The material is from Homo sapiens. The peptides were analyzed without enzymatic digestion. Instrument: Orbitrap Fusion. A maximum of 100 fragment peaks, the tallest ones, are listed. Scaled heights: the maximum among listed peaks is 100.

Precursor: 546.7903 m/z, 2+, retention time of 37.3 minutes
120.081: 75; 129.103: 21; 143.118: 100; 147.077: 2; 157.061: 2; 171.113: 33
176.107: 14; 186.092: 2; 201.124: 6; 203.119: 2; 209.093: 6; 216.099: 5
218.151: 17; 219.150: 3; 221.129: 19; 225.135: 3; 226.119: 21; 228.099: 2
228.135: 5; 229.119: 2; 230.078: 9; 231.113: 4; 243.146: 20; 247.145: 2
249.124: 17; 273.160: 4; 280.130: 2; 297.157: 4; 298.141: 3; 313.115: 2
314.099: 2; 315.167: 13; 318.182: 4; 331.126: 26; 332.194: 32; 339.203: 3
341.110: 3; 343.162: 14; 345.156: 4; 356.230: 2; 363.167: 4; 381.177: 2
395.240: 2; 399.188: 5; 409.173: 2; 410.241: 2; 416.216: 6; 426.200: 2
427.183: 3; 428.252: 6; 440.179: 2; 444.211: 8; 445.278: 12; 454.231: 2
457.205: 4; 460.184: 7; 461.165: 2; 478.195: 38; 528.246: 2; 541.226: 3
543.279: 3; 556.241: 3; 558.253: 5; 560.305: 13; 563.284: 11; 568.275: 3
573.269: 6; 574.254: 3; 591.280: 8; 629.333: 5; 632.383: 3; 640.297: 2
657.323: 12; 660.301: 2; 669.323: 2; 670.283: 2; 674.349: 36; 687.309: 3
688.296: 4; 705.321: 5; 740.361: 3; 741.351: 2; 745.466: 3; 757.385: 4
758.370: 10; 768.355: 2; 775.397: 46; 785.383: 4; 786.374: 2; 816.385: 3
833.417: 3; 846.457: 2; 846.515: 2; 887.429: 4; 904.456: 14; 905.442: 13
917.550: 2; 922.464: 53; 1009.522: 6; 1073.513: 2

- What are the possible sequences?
  AVFTNDINKA [near certain]

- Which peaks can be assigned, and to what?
  imm(F) = 120.08; a(2) = 143.12; b(2) = 171.11; y(2)-NH3 = 201.12; int. TN = 216.10; y(2) = 218.15; int. VF-CO = 219.15; int. FT-CO = 221.13; int. IN = 228.14; int. DI = 229.12; int. ND = 230.08; int. FT-H2O = 231.11; int. NK = 243.15; int. VF = 247.15; int. FT = 249.12; int. TND-H2O = 313.12; y(3)-NH3 = 315.17; b(3) = 318.18; int. TND = 331.13; y(3) = 332.19; int. NDI = 343.16; int. FTN-H2O = 345.16; int. INK = 356.23; int. FTN = 363.17; y(4)-NH3 = 428.25; int. TNDI = 444.21; y(4) = 445.28; int. NDIN = 457.21; int. FTND = 478.20; y(5)-NH3 = 543.28; y(5) = 560.31; y(6)-NH3 = 657.32; y(6) = 674.35; y(7)-H2O = 757.39; y(7)-NH3 = 758.37; y(7) = 775.40; y(8)-H2O = 904.46; y(8)-NH3 = 905.44; y(8) = 922.46

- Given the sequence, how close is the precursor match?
  m/z (calc) = 546.7878; error = +4.5 ppm.

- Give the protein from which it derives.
  Retinal dehydrogenase 2 (ALDH1A2, O94788), residues 448 to 457.

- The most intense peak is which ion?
  m/z 143.118 represents a(2), namely the first 2 residues (AV), charge 1+, minus CO.

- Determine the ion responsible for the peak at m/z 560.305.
  The ion observed at m/z 560.305 is y(5). It represents the last 5 residues (DINKA), charge 1+.